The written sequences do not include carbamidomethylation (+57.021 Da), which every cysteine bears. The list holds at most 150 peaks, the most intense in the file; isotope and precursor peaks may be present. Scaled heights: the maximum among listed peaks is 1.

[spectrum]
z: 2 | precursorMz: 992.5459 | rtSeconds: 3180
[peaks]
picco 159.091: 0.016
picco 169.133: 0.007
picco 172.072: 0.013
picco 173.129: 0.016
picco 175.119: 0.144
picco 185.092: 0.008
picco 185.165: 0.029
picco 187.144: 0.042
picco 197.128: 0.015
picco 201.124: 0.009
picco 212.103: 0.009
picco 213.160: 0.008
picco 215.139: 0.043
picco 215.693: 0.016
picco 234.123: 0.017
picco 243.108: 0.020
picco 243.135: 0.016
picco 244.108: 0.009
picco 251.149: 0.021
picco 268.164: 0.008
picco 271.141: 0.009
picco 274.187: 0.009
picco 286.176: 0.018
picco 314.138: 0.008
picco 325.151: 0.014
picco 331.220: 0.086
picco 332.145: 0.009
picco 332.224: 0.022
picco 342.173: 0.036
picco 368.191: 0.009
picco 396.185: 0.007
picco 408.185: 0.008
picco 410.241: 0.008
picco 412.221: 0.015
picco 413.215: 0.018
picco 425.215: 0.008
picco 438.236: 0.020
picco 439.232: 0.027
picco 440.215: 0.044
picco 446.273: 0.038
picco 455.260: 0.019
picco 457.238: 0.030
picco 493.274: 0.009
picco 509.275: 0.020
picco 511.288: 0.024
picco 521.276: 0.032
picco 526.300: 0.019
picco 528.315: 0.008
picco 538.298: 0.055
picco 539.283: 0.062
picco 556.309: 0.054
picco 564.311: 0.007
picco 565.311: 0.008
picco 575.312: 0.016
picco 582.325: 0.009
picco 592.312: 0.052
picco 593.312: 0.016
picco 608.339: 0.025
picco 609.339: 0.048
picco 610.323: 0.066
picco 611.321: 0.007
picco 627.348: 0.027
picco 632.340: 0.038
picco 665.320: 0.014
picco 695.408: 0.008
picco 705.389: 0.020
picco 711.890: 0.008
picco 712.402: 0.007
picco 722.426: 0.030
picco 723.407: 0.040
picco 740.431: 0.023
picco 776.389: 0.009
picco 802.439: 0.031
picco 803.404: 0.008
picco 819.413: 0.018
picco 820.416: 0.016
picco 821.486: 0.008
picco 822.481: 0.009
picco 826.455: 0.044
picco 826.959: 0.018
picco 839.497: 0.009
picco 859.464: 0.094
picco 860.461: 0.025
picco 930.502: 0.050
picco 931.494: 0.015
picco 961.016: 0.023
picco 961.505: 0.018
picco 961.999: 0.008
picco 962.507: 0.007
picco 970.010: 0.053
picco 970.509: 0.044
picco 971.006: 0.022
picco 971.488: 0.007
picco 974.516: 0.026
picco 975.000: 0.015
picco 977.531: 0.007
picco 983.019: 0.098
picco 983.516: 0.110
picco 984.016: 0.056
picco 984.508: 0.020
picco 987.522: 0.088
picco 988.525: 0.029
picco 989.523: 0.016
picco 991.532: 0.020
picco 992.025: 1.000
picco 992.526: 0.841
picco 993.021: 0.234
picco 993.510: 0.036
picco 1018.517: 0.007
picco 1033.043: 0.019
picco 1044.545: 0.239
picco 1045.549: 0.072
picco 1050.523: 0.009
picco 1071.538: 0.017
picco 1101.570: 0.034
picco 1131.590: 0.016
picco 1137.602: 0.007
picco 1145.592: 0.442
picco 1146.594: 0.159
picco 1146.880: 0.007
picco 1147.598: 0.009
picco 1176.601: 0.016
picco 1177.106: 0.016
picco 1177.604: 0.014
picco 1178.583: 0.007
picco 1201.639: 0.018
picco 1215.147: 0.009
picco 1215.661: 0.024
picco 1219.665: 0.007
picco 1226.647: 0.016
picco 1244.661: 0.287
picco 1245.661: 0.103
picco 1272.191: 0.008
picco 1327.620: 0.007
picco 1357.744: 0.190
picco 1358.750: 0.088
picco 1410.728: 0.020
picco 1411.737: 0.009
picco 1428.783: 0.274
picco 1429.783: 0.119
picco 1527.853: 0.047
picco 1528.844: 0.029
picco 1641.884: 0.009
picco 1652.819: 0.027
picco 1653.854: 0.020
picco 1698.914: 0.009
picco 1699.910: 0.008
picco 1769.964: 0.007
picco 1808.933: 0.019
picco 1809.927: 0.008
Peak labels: 175.119: y1 +R, 274.187: y2 +V, 446.273: y4 +AT, 575.312: y5 +E, 632.340: y6 +G, 802.439: y8 +GL, 859.464: y9 +G, 930.502: y10 +A, 987.522: y11 +G, 1044.545: y12 +G, 1145.592: y13 +T, 1244.661: y14 +V, 1357.744: y15 +L, 1428.783: y16 +A, 1527.853: y17 +V, 1641.884: y18 +N, 1698.914: y19 +G, 1769.964: y20 +A, 215.139: b2 +TL, 286.176: b3 +A, 457.238: b5 +GN, 556.309: b6 +V, 627.348: b7 +A, 740.431: b8 +L, 839.497: b9 +V, 1226.647: y14-H2O, 197.128: b2-H2O, 268.164: b3-H2O, 439.232: b5-H2O, 440.215: b5-NH3, 538.298: b6-H2O, 539.283: b6-NH3, 609.339: b7-H2O, 610.323: b7-NH3, 722.426: b8-H2O, 723.407: b8-NH3, 821.486: b9-H2O, 187.144: a2, 528.315: a6, 172.072: int(GN), 173.129: int(VT-CO), 185.165: int(LV-CO), 201.124: int(VT), 213.160: int(LV), 243.108: int(AGN), 271.141: int(GNV), 860.461: y9 13C, 988.525: y11 13C, 989.523: y11 13C2, 1045.549: y12 13C, 1146.594: y13 13C, 1147.598: y13 13C2, 1245.661: y14 13C, 1358.750: y15 13C, 1429.783: y16 13C, 1528.844: y17 13C, 1699.910: y19 13C
Best candidate: TLAGNVALVTGGAGGLGEATVR
Probability correct: 99%
Elemental formula: C84H146N26O29 | Calculated monoisotopic mass: 1983.0749 Da | Precursor error: +1.2 ppm | Explained intensity: 47% | Bond coverage: 18 of 21 | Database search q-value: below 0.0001 | Protein's organism: Frankia alni | Precursor neutral mass: 1983.077 Da

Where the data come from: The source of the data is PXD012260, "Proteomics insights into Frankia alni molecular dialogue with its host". Source species: Frankia alni ACN14a. Experimental condition: strain: ACN14a. Proteins were cut into peptides with trypsin. The data come from Q Exactive.